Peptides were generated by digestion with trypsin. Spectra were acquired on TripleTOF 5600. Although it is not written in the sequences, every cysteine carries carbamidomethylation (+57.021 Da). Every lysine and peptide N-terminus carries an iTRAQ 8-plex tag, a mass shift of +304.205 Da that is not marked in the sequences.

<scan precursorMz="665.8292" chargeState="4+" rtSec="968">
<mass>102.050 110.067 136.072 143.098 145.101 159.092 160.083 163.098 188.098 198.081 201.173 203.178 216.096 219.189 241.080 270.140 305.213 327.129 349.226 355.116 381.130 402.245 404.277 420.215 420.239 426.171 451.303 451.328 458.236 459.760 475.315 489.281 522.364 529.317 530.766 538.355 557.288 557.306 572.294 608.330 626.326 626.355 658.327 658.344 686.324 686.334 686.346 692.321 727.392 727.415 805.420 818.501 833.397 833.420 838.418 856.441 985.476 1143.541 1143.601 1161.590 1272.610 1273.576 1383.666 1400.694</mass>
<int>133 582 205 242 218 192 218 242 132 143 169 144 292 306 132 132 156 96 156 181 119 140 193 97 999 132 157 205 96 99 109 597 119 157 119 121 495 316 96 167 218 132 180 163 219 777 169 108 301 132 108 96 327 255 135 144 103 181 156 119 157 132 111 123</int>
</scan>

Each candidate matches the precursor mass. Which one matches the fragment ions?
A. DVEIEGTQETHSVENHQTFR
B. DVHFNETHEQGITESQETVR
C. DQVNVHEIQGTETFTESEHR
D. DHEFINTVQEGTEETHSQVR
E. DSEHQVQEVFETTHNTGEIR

Chosen: D (DHEFINTVQEGTEETHSQVR). Matched b and y ions by option: 1 for A, 2 for B, 1 for C, 14 for D and 1 for E.

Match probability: 99%
Peaks accounted for: tag ion = 305.213 | y3 = 402.245 | b1 = 420.239 | y4 = 489.281 | b6++ = 530.766 | b2 = 557.306 | b7-H2O++ = 572.294 | y5-H2O = 608.330 | y5 = 626.326 | a3 = 658.344 | b3 = 686.346 | y12-NH3++ = 692.321 | y6 = 727.392 | a4 = 805.420 | b4 = 833.420 | b12++ = 838.418 | y7 = 856.441 | y8 = 985.476 | y10 = 1143.541 | b7-H2O = 1143.601 | b7 = 1161.590 | y11 = 1272.610